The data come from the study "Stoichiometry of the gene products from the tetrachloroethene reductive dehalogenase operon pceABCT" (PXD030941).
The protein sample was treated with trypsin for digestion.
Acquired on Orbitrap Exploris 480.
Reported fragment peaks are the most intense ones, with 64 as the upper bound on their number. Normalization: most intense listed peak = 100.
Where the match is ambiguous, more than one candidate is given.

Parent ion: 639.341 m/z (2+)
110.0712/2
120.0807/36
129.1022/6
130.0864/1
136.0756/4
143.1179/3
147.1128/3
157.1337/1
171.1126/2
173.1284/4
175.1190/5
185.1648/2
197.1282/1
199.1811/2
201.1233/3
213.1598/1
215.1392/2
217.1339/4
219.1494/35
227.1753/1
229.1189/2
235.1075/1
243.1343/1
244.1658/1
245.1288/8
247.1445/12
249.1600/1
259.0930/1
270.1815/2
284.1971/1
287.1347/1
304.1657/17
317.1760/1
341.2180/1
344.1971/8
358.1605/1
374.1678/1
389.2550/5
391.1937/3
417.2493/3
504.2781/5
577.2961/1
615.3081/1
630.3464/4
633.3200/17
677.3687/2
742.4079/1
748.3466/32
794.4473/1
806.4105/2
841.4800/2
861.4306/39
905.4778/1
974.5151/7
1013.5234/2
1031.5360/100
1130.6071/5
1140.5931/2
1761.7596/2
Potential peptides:
  FVGLIDELSER (99%)
Mods: none
Formula: C57H92N14O19
Theoretical neutral mass: 1276.6663 Da
Matched intensity: 84%
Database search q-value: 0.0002
Measured neutral mass: 1276.667 Da
Specificity: one end was not made by the enzyme
Order not shown by the fragments: none
Peaks accounted for: 120.0807: immonium F | 143.1179: internal GL-CO | 171.1126: internal GL | 173.1284: internal LS-CO | 175.1190: y1 | 199.1811: internal LI-CO | 201.1233: internal LS | 215.1392: internal EL-CO | 219.1494: a2 | 227.1753: internal LI | 229.1189: internal ID | 243.1343: internal EL | 247.1445: b2 | 270.1815: internal VGL | 284.1971: internal GLI | 287.1347: y2-NH3 | 304.1657: b3 | 358.1605: internal IDE | 374.1678: y3-NH3 | 389.2550: a4 | 391.1937: y3 | 417.2493: b4 | 504.2781: y4 | 615.3081: y5-H2O | 633.3200: y5 | 748.3466: y6 | 861.4306: y7 | 974.5151: b9 | 1013.5234: y9-H2O | 1031.5360: y9 | 1130.6071: y10